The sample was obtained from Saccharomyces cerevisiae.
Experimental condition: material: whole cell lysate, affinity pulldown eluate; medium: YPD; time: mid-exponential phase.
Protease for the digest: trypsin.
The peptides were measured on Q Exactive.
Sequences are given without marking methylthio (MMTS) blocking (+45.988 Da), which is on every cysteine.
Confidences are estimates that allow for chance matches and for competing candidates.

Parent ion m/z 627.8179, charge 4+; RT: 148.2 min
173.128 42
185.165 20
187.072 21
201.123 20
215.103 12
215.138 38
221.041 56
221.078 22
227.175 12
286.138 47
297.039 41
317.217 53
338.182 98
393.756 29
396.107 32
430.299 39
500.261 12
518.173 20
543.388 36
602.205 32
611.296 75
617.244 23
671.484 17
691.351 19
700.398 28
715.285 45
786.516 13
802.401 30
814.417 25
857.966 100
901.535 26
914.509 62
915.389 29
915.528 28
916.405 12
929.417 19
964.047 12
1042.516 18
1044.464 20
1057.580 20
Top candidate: M(ox)CVDAVLSLDRNDLDDKLIGIK
Certainty: 99%
Competing matches: nothing close
Theoretical neutral mass: 2507.2434 Da; Precursor mass error: -0.3 ppm; Intensity explained: 44%; Bonds covered: 12 of 21; Source protein: T-complex protein 1 subunit eta (CCT7, P42943)
Explained peaks: 286.138 internal-VDA | 297.039 b2+ | 317.217 y3+ | 393.756 y7++ | 396.107 b3+ | 430.299 y4+ | 518.173 b5-CH4SO+ | 543.388 y5+ | 617.244 b6-CH4SO+ | 671.484 y6+ | 700.398 y12++ | 786.516 y7+ | 857.966 y15++ | 901.535 y8+ | 914.509 y16++ | 964.047 y17++